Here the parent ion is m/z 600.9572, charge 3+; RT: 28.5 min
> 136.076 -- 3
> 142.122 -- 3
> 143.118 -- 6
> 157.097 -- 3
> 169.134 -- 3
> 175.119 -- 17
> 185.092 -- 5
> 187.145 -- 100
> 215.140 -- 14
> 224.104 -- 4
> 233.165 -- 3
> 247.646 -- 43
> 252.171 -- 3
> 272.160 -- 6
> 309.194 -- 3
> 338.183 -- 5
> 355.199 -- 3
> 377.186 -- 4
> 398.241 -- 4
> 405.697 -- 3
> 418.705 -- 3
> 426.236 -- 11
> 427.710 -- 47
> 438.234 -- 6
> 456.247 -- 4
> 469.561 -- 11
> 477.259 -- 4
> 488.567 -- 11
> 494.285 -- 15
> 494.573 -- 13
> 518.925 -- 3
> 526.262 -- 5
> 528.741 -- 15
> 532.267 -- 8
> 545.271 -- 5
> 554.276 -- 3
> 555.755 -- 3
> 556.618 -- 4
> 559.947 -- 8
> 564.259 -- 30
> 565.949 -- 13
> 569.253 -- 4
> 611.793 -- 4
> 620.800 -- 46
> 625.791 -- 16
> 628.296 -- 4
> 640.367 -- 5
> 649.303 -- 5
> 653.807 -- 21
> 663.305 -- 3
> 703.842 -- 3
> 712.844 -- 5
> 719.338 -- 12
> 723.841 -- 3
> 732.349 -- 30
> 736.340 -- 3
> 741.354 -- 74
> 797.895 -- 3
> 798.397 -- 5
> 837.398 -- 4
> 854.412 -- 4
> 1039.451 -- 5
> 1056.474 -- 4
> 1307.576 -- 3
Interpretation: TLGTM(+57.02)IASDTSGDYRR (70%)
Neutral mass: 1799.850 Da
Explained peaks:
- y1+, 175.12
- y3+, 494.29
- y3++, 247.65
- y6++, 377.19
- y7+, 854.41
- y7++, 427.71
- y9+, 1056.47
- y9++, 528.74
- y10++, 564.26
- y11++, 620.80
- b2+, 215.14
- b3+, 272.16
- b13+, 1307.58
- y3-NH3+, 477.26
- y5-NH3+, 649.30
- y6-NH3+, 736.34
- y7-H2O++, 418.71
- y9-NH3+, 1039.45
- y11-H2O++, 611.79
- b4-H2O+, 355.20
- a2+, 187.15
- Y immonium, 136.08

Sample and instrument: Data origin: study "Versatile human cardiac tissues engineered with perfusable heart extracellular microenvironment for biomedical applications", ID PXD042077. The sample derives from Sus scrofa domesticus. The peptides result from digestion with trypsin. Instrument: Q Exactive HF; fragmentation: HCD.